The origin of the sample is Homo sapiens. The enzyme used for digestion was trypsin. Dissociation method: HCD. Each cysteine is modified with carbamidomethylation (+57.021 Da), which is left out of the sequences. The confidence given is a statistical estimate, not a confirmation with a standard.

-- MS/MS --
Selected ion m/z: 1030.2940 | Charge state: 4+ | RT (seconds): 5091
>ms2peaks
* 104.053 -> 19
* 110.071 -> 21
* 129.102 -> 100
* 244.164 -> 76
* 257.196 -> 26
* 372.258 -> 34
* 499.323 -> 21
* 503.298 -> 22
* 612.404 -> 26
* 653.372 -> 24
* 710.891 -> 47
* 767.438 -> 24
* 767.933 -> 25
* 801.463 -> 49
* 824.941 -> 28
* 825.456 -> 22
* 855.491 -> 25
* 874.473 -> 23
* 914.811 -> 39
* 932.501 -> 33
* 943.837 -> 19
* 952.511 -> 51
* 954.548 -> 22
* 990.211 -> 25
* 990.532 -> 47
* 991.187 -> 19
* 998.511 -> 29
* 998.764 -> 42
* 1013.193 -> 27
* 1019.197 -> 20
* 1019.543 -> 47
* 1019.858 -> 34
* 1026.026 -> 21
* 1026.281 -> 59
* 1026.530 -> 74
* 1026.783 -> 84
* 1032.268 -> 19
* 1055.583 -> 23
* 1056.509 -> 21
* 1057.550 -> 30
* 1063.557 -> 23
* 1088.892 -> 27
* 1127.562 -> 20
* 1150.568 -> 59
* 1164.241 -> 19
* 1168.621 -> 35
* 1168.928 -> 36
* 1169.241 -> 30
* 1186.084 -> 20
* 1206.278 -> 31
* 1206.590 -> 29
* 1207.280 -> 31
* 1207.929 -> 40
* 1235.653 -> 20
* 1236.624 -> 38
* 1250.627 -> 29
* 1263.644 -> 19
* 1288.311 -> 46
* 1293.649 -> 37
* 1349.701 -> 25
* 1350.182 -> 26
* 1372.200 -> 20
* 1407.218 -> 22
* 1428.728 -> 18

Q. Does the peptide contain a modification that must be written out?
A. Negative.

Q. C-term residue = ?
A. K, that is, lysine.

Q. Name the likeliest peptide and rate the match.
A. KKEIIQDVTLHDLDVANARPQGGQDILSMMGQLMKPK (prob. 99%)

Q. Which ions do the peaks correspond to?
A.
* 244.164 = y2
* 372.258 = y3
* 503.298 = y4
* 801.463 = y7
* 932.501 = y8
* 1063.557 = y9
* 1150.568 = y10
* 1263.644 = y11
* 1186.084 = y22++
* 1235.653 = y23++
* 1349.701 = y25++
* 1407.218 = y26++
* 1207.280 = y33+++
* 257.196 = b2
* 129.102 = b2++
* 499.323 = b4
* 612.404 = b5
* 855.491 = b7
* 954.548 = b8
* 653.372 = b11++
* 710.891 = b12++
* 767.438 = b13++
* 824.941 = b14++
* 874.473 = b15++
* 914.811 = b25+++
* 952.511 = b26+++
* 990.211 = b27+++
* 1019.197 = b28+++
* 1026.026 = p-NH3++++
* 104.053 = imm(M)
* 110.071 = imm(H)
* 767.933 = b13++ 13C
* 1026.281 = p-NH3++++ 13C
* 1026.530 = p-NH3++++ 13C2
* 1026.783 = p-NH3++++ 13C3

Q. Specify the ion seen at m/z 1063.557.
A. Peak at m/z 1063.557, assigned y9: the last 9 residues (MMGQLMKPK), charge 1+.